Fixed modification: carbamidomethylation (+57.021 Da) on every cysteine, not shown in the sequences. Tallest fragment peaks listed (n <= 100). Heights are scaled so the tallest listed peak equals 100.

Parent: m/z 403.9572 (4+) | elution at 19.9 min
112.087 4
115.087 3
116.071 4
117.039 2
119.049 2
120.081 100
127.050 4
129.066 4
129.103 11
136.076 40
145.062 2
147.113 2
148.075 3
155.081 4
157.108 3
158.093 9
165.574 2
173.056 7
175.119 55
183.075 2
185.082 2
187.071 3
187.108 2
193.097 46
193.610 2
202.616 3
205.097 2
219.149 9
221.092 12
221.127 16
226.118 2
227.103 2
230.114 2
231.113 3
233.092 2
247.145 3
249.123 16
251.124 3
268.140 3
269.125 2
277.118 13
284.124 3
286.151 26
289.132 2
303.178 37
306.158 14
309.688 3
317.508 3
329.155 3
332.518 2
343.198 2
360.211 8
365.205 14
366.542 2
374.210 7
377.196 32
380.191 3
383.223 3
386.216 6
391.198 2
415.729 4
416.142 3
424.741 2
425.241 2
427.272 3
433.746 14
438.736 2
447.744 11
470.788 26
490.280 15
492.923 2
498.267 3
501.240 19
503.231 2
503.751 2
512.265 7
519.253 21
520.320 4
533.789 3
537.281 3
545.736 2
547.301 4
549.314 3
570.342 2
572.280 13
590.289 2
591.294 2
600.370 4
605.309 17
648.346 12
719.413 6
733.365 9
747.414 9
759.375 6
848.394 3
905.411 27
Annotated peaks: y1 +R (175.12) | y2 +Q (303.18) | y3++ +T (202.62) | y4 +D (519.25) | y5 +A (590.29) | b2 +TF (249.12) | b5 +RDK (648.35) | b6 +V (747.41) | b6++ (374.21) | b7++ +F (447.74) | b8++ +E (512.27) | y1-H2O (157.11) | y1-NH3 (158.09) | y2-NH3 (286.15) | y3-H2O (386.22) | y3-H2O++ (193.61) | y4-H2O (501.24) | y4-H2O++ (251.12) | y5-H2O (572.28) | y7-H2O (848.39) | b2-H2O (231.11) | b6-H2O++ (365.21) | b7-H2O++ (438.74) | b8-NH3++ (503.75) | a2 (221.13) | AD internal (187.07) | VF-CO internal (219.15) | TQ internal (230.11) | VF internal (247.15) | FE internal (277.12) | DKV internal (343.20) | FRDK internal (547.30) | immonium R-NH3 (112.09) | immonium F (120.08)
Match: TFRDKVFEADTQR
Posterior probability: 0.99
Modifications: none
Formula: C70H109N21O23
Theoretical neutral mass: 1611.8005 Da
Mass error: -0.5 ppm
Share of listed intensity explained: 52%
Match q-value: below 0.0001
Protein: Soluble lytic murein transglycosylase SdpA (sdpA, A0A0H3C7P1)
Stretches of unproven order: T1-F2, R3-K5

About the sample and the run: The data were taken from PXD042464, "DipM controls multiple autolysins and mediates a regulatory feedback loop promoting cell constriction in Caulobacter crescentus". Taxon: Caulobacter vibrioides. The study maps protein interaction partners of the cell-division regulator DipM and its autolysin targets in Caulobacter crescentus by crosslinking co-immunoprecipitation and mass spectrometry. These runs belong to the SdpA-FLAG bait experiment, in which the FLAG-tagged lytic transglycosylase SdpA is compared with an untagged SdpA control strain. Sample details: strain: NA1000 derivative; material: cells; extract: anti-FLAG co-immunoprecipitation after formaldehyde crosslinking. The digest was prepared with trypsin. Fragmentation was carried out by HCD, with Q Exactive Plus as the instrument.